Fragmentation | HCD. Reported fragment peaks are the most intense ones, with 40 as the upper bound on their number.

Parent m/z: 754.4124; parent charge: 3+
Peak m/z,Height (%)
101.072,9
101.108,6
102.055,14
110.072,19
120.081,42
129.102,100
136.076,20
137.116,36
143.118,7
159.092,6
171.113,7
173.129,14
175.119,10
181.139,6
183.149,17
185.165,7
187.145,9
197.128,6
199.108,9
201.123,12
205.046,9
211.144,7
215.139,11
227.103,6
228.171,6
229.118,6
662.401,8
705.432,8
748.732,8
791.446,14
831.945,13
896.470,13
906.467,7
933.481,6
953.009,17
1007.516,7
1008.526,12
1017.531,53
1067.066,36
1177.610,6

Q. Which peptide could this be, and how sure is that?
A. KVELESRLEGLTDEINFLR
Confidence: 0.99

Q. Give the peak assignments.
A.
* 101.108 = a1
* 102.055 = Imm-E
* 120.081 = Imm-F
* 143.118 = internal-GL-CO
* 171.113 = internal-GL
* 175.119 = y1
* 187.145 = internal-LT-CO
* 197.128 = internal-LT-H2O
* 201.123 = internal-VE-CO
* 211.144 = b2-NH3
* 215.139 = internal-LT
* 228.171 = b2
* 229.118 = internal-VE
* 662.401 = y5
* 748.732 = prec-NH3^3
* 791.446 = y6
* 831.945 = y14^2
* 896.470 = y15^2
* 906.467 = y7
* 953.009 = y16^2
* 1007.516 = y8
* 1008.526 = y17-H2O^2
* 1017.531 = y17^2
* 1067.066 = y18^2

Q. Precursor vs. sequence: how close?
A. We calculate m/z 754.4094, so the error is +4.0 ppm.

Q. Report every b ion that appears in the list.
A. b2.

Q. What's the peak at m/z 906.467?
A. The annotation at m/z 906.467 is y7, which stands for the last 7 residues (DEINFLR), charge 1+.

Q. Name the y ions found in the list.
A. y1, y5, y6, y7, y8, y14, y15, y16, y17 and y18.